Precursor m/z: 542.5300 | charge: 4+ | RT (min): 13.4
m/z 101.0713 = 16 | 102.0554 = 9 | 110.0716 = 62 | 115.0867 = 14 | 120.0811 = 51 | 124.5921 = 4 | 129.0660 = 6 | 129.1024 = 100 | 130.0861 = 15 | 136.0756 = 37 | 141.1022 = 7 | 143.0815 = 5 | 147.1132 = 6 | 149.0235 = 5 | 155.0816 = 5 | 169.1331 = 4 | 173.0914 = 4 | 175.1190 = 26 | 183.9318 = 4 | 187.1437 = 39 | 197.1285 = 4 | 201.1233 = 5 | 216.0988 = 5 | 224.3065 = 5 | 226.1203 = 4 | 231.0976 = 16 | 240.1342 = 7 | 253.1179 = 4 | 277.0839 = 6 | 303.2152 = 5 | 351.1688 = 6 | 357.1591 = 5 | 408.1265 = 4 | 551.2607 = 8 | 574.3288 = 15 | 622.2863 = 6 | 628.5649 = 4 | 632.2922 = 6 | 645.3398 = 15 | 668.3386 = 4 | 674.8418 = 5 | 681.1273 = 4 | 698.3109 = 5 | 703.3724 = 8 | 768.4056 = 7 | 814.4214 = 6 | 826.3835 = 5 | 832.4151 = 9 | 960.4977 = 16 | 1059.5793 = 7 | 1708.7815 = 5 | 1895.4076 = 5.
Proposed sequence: KM(ox)PC(cam)VFVTEVKEEPSSKR - confident, 99%
Mods: oxidation on M2 and carbamidomethylation on C4 | Theoretical neutral mass: 2166.0813 Da | Precursor mass error: +4.4 ppm | Matched intensity: 30% | Bonds covered: 9 of 17 | Organism: Homo sapiens | Residues the ladder does not order: K1-V5, F6-V7, T8-E9, P14-S16
Peak labels: 102.0554: immonium E, 120.0811: immonium F, 175.1190: y1, 303.2152: y2, 357.1591: internal-PC(cam)V, 574.3288: y5, 632.2922: b5, 645.3398: y11++, 668.3386: b11++, 703.3724: y6, 768.4056: y13++, 814.4214: b7-CH4SO, 832.4151: y7, 960.4977: y8, 1059.5793: y9

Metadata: The origin of the sample is Homo sapiens. The sample: material: primary fibroblasts; treatment: interleukin 1-beta; extract: cytoplasmic fraction; method: Q Exactive, data-dependent, label-free. Digestion: trypsin. Fragmentation method: HCD.